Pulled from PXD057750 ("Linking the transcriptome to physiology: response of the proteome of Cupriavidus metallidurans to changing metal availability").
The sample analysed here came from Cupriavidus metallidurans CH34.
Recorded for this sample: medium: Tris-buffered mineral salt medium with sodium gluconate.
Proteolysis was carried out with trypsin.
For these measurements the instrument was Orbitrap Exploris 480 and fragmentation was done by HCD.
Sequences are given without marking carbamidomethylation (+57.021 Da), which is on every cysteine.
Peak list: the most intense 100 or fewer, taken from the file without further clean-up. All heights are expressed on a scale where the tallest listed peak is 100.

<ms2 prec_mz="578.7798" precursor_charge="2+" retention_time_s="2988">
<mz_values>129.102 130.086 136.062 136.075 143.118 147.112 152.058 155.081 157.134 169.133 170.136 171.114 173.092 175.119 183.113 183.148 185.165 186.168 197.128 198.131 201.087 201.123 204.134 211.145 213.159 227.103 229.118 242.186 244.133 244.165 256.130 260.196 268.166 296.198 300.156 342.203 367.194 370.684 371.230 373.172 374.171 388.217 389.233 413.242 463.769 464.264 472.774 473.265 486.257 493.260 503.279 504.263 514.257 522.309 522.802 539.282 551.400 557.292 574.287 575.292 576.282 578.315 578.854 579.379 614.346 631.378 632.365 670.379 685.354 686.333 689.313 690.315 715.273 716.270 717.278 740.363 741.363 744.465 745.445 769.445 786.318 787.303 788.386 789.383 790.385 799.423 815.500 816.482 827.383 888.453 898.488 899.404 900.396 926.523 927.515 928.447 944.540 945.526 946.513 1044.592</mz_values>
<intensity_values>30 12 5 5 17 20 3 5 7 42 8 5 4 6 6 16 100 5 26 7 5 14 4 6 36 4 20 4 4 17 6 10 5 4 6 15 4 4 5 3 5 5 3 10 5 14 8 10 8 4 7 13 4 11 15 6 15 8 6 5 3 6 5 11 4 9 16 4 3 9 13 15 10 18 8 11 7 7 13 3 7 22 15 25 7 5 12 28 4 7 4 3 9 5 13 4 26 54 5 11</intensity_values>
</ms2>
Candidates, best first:
#1 LDTSPEFYGK	probable, 90%
Modifications: none
Chemical formula: C53H77N11O18
Calculated monoisotopic mass: 1155.5448 Da
Mass error: +0.2 ppm
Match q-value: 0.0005
Protein match: Biotin synthase (bioB, Q1LS73)
Protein positions: 182-191
Organism: Cupriavidus metallidurans
Observed mass: 1155.545 Da
Peptide ends: one end was not made by the enzyme
Order taken from the database: L1-D2, E6-F7
What each peak is: 147.112 y1, 204.134 y2, 367.194 y3, 740.363 y6, 370.684 y6++, 827.383 y7, 928.447 y8, 229.118 b2, 514.257 b5, 129.102 y1-H2O, 130.086 y1-NH3, 201.123 a2, 486.257 a5, 136.075 immonium Y, 741.363 y6 M+1